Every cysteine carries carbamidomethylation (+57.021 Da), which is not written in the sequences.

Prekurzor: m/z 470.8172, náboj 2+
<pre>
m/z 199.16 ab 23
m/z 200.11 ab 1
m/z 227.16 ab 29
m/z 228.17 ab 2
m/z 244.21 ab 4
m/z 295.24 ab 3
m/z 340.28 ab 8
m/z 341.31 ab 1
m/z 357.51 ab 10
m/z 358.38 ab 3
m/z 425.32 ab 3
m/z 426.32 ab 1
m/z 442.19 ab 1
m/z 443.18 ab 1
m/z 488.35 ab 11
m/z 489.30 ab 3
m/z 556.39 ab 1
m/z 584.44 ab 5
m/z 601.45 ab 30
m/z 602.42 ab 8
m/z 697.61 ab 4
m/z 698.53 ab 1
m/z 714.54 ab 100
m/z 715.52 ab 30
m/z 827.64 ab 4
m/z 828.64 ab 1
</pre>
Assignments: y2 (244.21), y4 (488.35), y5 (601.45), y6 (714.54), y7 (827.64), b3 (340.28), b6 (697.61), a2 (199.16), a4 (425.32), b2 or y2-NH3 (227.16), y6++ or y3 (357.51), y4 M+1 (489.30), y5 M+1 (602.42), b6 M+1 (698.53), y6 M+1 (715.52), y7 M+1 (828.64)
Shortlist: {"LLILMLPK": "confident"}
Mods: none
Formula: C46H85N9O9S
Monoisotopic mass: 939.6191 Da
Error: +0.8 ppm
Explained intensity: 93%
Taxon: Mesomycoplasma hyopneumoniae
Neutral mass: 939.620 Da

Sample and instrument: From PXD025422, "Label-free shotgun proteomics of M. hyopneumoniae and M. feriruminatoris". Organisms in this study: Mesomycoplasma hyopneumoniae 232 and Mycoplasma feriruminatoris. Protein cleavage by trypsin. Fragmentation by CID; spectra measured on LTQ Orbitrap Velos. Low-resolution MS/MS; allow 0.5 m/z on fragment masses.